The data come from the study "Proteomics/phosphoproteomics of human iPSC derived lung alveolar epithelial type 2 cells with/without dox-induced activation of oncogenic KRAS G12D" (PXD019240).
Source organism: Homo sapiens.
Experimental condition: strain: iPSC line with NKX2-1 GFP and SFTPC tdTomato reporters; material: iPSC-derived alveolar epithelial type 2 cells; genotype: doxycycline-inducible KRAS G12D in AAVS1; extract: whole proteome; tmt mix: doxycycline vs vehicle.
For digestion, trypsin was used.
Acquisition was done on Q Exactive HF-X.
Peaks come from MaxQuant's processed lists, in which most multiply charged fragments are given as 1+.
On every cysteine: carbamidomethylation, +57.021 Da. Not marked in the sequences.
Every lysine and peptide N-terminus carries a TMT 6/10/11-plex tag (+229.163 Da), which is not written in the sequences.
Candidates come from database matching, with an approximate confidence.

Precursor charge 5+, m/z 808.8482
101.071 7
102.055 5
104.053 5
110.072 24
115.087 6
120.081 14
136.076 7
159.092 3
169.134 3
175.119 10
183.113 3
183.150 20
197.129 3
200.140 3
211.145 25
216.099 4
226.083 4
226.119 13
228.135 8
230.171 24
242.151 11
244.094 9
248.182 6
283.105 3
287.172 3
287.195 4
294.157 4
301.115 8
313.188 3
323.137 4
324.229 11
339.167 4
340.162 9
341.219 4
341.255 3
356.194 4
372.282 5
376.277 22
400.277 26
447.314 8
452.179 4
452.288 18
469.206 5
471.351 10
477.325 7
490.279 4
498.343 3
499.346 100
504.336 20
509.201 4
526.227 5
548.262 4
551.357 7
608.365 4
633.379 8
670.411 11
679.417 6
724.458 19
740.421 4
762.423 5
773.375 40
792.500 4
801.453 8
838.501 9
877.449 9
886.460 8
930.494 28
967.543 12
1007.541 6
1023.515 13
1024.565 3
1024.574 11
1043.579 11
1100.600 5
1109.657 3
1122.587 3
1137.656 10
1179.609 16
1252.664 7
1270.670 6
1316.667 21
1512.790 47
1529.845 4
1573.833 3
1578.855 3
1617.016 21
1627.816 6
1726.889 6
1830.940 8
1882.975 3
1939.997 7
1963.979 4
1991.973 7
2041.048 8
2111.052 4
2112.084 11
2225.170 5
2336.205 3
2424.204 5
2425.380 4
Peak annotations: 175.119: y1+ | 548.262: y5+ | 773.375: y7+ | 886.460: y8+ | 1023.515: y9+ | 1122.587: y10+ | 1179.609: y11+ | 1316.667: y12+ | 1512.790: y14+ | 1627.816: y15+ | 1726.889: y16+ | 1882.975: y18+ | 1939.997: y19+ | 2041.048: y20+ | 2112.084: y21+ | 2225.170: y22+ | 287.195: b1+ | 400.277: b2+ | 499.346: b3+ | 724.458: b5+ | 838.501: b6+ | 967.543: b7+ | 1024.565: b8+ | 1137.656: b9+ | 2336.205: y23-NH3+ | 1007.541: b8-NH3+ | 372.282: a2+ | 471.351: a3+ | 1109.657: a9+ | 169.134: int VP-CO | 183.150: int LP-CO | 197.129: int VP | 200.140: int QV-CO | 211.145: int LP | 216.099: int TGG | 226.083: int NE-H2O | 226.119: int PQ | 228.135: int QV | 242.151: int LQ | 244.094: int NE | 283.105: int NEG-H2O | 294.157: int VHG | 301.115: int NEG | 313.188: int QLA | 324.229: int LPL | 340.162: int PQN | 341.219: int LQV | 356.194: int QVQ | 452.288: int PLLQ | 469.206: int PQNE | 490.279: int PVHGV | 526.227: int PQNEG | 551.357: int PLLQV | 679.417: int PLLQVQ | 101.071: immonium Q | 102.055: immonium E | 110.072: immonium H | 230.171: cleaved tag
Matches:
1. GLVPQNEGLPLLQVQLATGGVVDPVHGVHLPQAAACR (prob. 99%)
Modifications: only the fixed ones
Explained intensity: 68%
Backbone bonds with an ion: 24 of 36
Protein: Epiplakin (EPPK1, P58107)